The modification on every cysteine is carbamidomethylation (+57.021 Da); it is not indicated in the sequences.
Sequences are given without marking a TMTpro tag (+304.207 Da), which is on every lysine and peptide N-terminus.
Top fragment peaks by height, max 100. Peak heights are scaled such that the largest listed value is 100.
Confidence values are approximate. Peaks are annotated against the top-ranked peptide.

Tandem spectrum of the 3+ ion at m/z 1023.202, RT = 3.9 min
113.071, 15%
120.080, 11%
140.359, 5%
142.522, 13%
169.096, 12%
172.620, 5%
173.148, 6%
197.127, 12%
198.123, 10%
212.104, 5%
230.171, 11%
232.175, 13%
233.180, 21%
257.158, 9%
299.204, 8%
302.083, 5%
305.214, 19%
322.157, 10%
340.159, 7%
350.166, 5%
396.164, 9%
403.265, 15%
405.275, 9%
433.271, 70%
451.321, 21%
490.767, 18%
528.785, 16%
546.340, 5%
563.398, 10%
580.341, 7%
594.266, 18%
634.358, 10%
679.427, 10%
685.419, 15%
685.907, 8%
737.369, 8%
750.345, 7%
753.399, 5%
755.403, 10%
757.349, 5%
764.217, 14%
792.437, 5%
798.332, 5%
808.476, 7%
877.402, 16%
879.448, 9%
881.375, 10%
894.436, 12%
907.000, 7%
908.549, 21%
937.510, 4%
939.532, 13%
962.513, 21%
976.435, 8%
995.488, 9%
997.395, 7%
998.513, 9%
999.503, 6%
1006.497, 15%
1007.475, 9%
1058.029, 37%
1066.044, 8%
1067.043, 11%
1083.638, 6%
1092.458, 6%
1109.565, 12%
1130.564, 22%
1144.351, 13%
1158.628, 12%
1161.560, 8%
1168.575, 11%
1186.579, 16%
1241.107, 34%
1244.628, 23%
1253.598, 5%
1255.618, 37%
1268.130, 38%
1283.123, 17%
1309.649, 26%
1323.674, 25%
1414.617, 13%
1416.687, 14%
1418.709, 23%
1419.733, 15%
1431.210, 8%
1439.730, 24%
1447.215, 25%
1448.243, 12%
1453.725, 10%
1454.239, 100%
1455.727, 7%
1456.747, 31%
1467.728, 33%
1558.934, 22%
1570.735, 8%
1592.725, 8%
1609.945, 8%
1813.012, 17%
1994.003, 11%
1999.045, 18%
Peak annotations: 451.321 (y1 +K), 679.427 (y3 +DL), 808.476 (y4 +E), 937.510 (y5 +E), 685.419 (y6²⁺ +K), 907.000 (y10²⁺), 1244.628 (y17²⁺), 433.271 (b1 +Q), 580.341 (b2 +F), 999.503 (b7), 1255.618 (b9 +QQ), 1066.044 (b14²⁺), 1130.564 (b15²⁺ +E), 962.513 (y11-NH3²⁺), 1309.649 (y18-NH3²⁺), 737.369 (b4-NH3), 1109.565 (b8-H2O), 1186.579 (b16-NH3²⁺), 405.275 (a1), 120.080 (imm F), 305.214 (intact tag)
Top hit: QFSSASSQQGQEEKEEDLK (confidence 99%)
PTMs: only the fixed ones
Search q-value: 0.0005
From protein: Translation initiation factor eIF2B subunit gamma (EIF2B3, Q9NR50)
Protein positions: 236-254

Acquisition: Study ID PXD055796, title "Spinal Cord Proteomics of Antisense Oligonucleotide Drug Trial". The sample was taken from Homo sapiens. Conditions of this sample: run type: fraction series; material: spinal cord tissue; extract: high-pH reversed-phase peptide fraction; fraction: 60. Enzyme used for proteolysis: trypsin. Which instrument and fragmentation? Orbitrap Astral and HCD.